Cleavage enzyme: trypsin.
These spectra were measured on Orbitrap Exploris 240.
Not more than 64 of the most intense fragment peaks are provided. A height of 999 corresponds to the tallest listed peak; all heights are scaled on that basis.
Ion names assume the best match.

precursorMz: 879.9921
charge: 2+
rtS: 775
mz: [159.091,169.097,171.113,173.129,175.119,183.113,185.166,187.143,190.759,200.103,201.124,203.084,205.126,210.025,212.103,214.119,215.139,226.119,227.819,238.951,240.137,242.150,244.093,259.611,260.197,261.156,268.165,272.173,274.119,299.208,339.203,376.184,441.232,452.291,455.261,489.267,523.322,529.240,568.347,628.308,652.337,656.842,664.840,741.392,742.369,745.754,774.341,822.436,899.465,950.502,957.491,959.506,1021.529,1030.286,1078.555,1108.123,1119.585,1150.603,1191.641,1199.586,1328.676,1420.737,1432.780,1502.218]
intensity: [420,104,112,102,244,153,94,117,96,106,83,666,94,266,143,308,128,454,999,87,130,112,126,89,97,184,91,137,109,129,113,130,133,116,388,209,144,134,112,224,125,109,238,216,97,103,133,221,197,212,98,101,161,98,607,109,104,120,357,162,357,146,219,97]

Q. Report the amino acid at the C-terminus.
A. K = lysine.

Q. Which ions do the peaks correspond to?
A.
  261.156 y2+ +NK
  376.184 y3+ +D
  489.267 y4+ +L
  652.337 y5+ +Y
  822.436 y7+ +GL
  950.502 y9+ +GA
  1021.529 y10+ +A
  1078.555 y11+ +G
  1191.641 y12+ +L
  1432.780 y15+ +GAL
  214.119 b3+ +AAA
  455.261 b6+ +IGA
  568.347 b7+ +L
  200.103 int AGA
  242.150 int AIG

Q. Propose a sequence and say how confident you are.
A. AAAIGALLGAGAGLYLDNK (confidence 99%)

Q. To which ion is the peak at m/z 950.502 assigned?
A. m/z 950.502 is assigned as y9+, that is, the last 9 residues (GAGLYLDNK), charge 1+.

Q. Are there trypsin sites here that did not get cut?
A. No.